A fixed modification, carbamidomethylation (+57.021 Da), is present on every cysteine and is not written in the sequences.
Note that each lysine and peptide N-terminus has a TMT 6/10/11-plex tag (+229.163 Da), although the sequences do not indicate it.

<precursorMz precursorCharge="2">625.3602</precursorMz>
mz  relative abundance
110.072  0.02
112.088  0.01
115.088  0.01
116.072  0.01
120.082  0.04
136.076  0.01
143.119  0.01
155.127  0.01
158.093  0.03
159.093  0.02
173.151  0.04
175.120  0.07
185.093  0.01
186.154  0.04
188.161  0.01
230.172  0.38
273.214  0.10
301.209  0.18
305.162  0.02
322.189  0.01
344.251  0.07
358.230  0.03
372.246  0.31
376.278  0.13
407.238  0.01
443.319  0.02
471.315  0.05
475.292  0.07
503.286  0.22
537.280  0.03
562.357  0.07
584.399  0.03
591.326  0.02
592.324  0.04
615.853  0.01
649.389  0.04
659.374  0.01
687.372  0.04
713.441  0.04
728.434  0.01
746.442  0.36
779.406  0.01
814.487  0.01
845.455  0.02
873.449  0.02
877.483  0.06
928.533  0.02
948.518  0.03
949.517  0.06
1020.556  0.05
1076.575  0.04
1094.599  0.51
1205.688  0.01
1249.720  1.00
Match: AGIIETNFR
Confidence: confident, 99%
Modifications: only the fixed ones; Formula: C53[13C]4H93N14[15N]O16; Precursor error: +2.3 ppm; Share of listed intensity explained: 48%; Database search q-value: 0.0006; Protein match: Ketol-acid reductoisomerase (NADP(+)) (ilvC, Q0KCU2); Organism: Cupriavidus necator; Residues whose order the peaks leave open: none
Peak assignments: [(112.088, "immonium R-NH3"), (120.082, "immonium F"), (158.093, "y1-NH3"), (175.120, "y1"), (230.172, "cleaved tag"), (273.214, "a1"), (301.209, "b1"), (305.162, "y2-NH3"), (322.189, "y2"), (358.230, "b2"), (443.319, "a3"), (471.315, "b3"), (537.280, "y4"), (584.399, "b4"), (713.441, "b5"), (779.406, "y6"), (814.487, "b6"), (928.533, "b7"), (949.517, "y8"), (1249.720, "parent")]

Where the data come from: Species of origin: Cupriavidus necator H16. Protein digestion was performed with trypsin. Recorded on Q Exactive. The peak lists were processed by MaxQuant, which moves fragments of known charge to their 1+ m/z.